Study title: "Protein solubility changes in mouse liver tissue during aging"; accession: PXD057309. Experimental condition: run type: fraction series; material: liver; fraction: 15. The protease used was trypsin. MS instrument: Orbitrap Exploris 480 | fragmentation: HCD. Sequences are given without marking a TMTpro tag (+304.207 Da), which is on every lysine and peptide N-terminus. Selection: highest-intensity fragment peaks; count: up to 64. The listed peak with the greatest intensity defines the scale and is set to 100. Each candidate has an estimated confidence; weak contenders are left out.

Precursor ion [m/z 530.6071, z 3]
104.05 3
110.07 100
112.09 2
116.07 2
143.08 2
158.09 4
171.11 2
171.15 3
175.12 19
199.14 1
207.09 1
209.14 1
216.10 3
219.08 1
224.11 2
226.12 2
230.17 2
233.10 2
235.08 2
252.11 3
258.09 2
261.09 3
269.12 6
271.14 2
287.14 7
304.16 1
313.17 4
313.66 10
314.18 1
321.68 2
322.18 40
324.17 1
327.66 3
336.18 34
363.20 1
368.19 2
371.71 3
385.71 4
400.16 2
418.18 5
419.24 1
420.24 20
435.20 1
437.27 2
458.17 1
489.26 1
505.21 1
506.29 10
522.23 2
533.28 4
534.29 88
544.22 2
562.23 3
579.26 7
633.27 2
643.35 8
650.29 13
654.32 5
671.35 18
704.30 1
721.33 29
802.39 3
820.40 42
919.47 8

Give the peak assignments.
175.12 = y1 +R | 304.16 = y2 +E | 435.20 = y3 +M | 522.23 = y4 +S | 579.26 = y5 +G | 650.29 = y6 +A | 721.33 = y7 +A | 820.40 = y8 +V | 919.47 = y9 +V | 420.24 = b1 +D | 534.29 = b2 +N | 671.35 = b3 +H | 336.18 = b3^2+ | 385.71 = b4^2+ +V | 158.09 = y1-17 | 287.14 = y2-17 | 418.18 = y3-17 | 505.21 = y4-17 | 562.23 = y5-17 | 633.27 = y6-17 | 704.30 = y7-17 | 802.39 = y8-18 | 654.32 = b3-17 | 327.66 = b3-17^2+ | 643.35 = a3 | 143.08 = internal AA | 171.11 = internal VA | 171.15 = internal VV-28 | 199.14 = internal VV | 216.10 = internal AGS | 219.08 = internal SM | 224.11 = internal NH-28 | 233.10 = internal ME-28 | 252.11 = internal NH | 261.09 = internal ME | 104.05 = immonium M | 110.07 = immonium H | 112.09 = immonium R-17

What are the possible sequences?
DNHVVAAGSMER (99%)

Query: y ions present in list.
y1, y2, y3, y4, y5, y6, y7, y8 and y9.